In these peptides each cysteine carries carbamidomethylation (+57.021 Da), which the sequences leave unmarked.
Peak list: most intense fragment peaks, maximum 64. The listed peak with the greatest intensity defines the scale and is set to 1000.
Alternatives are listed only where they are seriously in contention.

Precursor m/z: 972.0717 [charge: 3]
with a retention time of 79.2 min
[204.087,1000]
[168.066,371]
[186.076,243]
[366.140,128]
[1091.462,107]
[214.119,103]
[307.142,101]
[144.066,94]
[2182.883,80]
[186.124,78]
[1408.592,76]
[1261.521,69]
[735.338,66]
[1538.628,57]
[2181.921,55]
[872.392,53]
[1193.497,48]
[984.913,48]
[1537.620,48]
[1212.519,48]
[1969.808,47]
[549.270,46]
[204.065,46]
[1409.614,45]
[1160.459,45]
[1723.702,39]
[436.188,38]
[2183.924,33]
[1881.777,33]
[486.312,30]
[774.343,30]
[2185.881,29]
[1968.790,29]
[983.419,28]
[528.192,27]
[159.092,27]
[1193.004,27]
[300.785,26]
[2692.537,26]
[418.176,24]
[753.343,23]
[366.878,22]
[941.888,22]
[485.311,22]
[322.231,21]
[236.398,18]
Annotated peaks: 144.07: HexNAc fragment oxonium; 159.09: imm(W); 168.07: HexNAc-2H2O oxonium; 186.08: HexNAc-H2O oxonium; 186.12: a2; 204.09: HexNAc oxonium; 214.12: b2; 307.14: y2; 366.14: HexHexNAc oxonium; 418.18: y3-H2O; 436.19: y3; 528.19: Hex2HexNAc oxonium; 549.27: y4; 735.34: y6; 774.34: b7; 872.39: y7; 983.42: y8-NH3; 984.91: y16²⁺; 1091.46: Y0²⁺; 1160.46: y9; 1193.00: Y1²⁺; 1193.50: Y1²⁺ isotope; 1261.52: y10; 1408.59: y11; 1537.62: y12; 1538.63: y12 isotope; 1723.70: y13; 1881.78: y15; 1968.79: y16; 1969.81: y16 isotope; 2181.92: Y0
Hits:
  N(HexNAc2Hex2)VSGTWEFTCQHGELECK with an M+2 precursor: 90%
Calculated mass: 2911.1899 Da | Protein match: Gamma-interferon-inducible lysosomal thiol reductase (Ifi30, Q499T2) | Organism: Rattus norvegicus | Observed mass: 2913.193 Da (M+2 peak)

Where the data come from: The biological material was derived from Rattus norvegicus. Sample details: strain: Sprague-Dawley; material: liver; treatment: none (standard diet alone); dose: 0 mg/kg body weight; medium: standard diet; time: 12 weeks. The proteins had been digested by trypsin. Measured on Q Exactive (HCD).